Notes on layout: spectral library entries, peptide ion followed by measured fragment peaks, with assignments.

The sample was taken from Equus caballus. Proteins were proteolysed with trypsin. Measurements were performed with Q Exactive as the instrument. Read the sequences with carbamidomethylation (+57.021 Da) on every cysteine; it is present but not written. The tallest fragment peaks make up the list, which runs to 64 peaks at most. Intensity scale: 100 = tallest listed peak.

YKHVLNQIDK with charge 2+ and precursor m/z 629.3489
```text
110.071 | 22 <immonium H>
120.081 | 3
129.102 | 100 <y1-H2O>
130.086 | 7 <y1-NH3>
136.075 | 14 <immonium Y>
147.113 | 20 <y1>
173.964 | 3
180.637 | 3
186.087 | 5
189.882 | 3
209.139 | 16 <int. HV-CO>
217.080 | 4
218.727 | 5
226.117 | 3
231.123 | 25
237.134 | 19 <int. HV>
239.088 | 7
239.124 | 5
245.569 | 3
251.387 | 3
257.125 | 3
262.139 | 24 <y2>
274.186 | 4
275.138 | 5 <b2-NH3>
292.165 | 16 <b2>
302.310 | 3
356.192 | 5 <int. LNQ>
375.222 | 5 <y3>
378.213 | 3 <b6²⁺>
393.224 | 3
411.212 | 7 <b3-H2O>
413.265 | 19
429.224 | 6 <b3>
483.771 | 74 <y8²⁺>
547.819 | 6 <y9²⁺>
592.318 | 6
617.324 | 4 <y5>
620.840 | 4 <p-NH3²⁺>
641.375 | 5 <b5>
667.726 | 3
730.404 | 31 <y6>
820.430 | 5
829.475 | 29 <y7>
966.534 | 39 <y8>
```
Chance of being right: 99%